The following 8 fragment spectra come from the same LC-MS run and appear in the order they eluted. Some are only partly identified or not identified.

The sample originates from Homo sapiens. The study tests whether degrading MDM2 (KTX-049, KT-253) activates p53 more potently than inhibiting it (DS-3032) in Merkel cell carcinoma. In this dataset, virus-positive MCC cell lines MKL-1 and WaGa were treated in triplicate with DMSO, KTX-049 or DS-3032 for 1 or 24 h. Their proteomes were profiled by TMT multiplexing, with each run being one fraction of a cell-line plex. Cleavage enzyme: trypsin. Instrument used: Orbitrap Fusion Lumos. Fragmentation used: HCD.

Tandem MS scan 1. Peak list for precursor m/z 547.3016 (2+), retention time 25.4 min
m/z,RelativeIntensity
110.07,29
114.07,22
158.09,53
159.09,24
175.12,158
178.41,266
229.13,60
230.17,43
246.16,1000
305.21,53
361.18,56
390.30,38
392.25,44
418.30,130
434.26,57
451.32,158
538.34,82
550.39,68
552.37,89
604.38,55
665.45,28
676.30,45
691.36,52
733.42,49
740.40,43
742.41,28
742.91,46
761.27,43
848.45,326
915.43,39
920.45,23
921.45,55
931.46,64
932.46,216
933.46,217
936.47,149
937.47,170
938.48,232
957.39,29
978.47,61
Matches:
1. [+304.2071]-LPSMDAR 0.50
Fragment matches:
  175.12 y1
  246.16 y2
  361.18 y3
  676.30 y6
  418.30 b1
  733.42 b4
  848.45 b5
  158.09 y1-NH3
  229.13 y2-NH3
  390.30 a1
  305.21 intact tag

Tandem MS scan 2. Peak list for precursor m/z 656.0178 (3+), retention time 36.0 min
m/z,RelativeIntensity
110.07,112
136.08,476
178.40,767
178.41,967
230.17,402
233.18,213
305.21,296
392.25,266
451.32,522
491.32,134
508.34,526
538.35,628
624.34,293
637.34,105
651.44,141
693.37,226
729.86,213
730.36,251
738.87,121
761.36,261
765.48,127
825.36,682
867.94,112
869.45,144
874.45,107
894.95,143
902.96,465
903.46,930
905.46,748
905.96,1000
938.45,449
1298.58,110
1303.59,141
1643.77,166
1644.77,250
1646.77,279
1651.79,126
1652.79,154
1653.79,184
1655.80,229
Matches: no confident match

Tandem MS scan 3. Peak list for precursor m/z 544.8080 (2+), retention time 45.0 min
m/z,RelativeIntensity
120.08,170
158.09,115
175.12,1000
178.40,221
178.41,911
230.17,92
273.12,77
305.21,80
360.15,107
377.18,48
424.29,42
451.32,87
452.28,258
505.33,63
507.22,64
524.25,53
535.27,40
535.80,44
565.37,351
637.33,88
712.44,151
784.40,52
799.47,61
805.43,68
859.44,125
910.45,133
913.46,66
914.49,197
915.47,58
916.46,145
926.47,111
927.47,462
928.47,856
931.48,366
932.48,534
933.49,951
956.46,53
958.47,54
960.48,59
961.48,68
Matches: not identified

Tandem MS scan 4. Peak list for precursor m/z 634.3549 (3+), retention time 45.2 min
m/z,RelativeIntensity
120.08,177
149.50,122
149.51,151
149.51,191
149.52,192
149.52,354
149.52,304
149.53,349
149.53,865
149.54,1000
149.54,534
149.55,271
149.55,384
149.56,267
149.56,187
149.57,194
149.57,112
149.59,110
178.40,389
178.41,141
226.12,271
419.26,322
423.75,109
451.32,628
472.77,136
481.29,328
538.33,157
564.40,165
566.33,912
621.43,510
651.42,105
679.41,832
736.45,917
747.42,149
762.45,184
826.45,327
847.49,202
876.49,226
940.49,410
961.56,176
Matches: no confident match

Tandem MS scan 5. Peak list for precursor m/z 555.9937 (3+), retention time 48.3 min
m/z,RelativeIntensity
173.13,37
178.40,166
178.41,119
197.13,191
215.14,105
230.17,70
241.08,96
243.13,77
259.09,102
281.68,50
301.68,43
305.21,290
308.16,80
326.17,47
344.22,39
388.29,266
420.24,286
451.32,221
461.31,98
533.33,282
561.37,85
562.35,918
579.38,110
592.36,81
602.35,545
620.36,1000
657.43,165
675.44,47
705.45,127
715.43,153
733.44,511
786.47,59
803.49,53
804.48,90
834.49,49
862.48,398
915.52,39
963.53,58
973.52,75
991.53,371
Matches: unidentified

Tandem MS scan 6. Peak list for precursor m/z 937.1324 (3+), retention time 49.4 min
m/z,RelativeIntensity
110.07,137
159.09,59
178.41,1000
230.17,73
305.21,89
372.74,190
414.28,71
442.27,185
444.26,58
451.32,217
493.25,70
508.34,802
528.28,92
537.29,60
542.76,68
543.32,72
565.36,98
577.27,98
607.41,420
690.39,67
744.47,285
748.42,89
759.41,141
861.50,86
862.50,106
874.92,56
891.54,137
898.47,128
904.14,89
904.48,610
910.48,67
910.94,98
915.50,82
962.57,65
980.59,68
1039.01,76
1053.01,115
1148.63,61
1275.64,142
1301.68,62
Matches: unknown

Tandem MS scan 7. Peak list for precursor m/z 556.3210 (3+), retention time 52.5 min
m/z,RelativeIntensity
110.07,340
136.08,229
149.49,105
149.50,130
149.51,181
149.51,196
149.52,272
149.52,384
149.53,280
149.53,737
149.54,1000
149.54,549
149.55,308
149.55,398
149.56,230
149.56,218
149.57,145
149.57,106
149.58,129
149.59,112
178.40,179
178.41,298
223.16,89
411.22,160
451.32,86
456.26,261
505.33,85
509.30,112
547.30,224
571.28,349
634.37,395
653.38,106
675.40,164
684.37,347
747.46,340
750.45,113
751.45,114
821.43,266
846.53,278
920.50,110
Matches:
1. [+304.2071]-TVLEVFREVDR 0.25
Fragment matches:
  821.43 y6
  411.22 y6++
  920.50 y7
  505.33 b2
  747.46 b4
  846.53 b5

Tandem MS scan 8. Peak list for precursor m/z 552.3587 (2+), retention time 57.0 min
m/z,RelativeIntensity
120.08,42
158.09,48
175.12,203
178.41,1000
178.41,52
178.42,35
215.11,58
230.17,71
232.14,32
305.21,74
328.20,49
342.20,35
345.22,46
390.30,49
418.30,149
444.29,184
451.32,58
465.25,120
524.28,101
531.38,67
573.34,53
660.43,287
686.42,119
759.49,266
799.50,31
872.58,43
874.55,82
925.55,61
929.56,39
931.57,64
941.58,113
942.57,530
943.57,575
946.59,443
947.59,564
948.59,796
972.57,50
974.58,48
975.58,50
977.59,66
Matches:
1. [+304.2071]-LLEVIGR 0.65
2. [+304.2071]-LLEIVGR 0.10
Fragment matches, assuming the first:
  175.12 y1
  232.14 y2
  345.22 y3
  444.29 y4
  573.34 y5
  686.42 y6
  418.30 b1
  531.38 b2
  660.43 b3
  759.49 b4
  872.58 b5
  158.09 y1-NH3
  215.11 y2-NH3
  328.20 y3-NH3
  390.30 a1
  342.20 int. LEV
  305.21 intact tag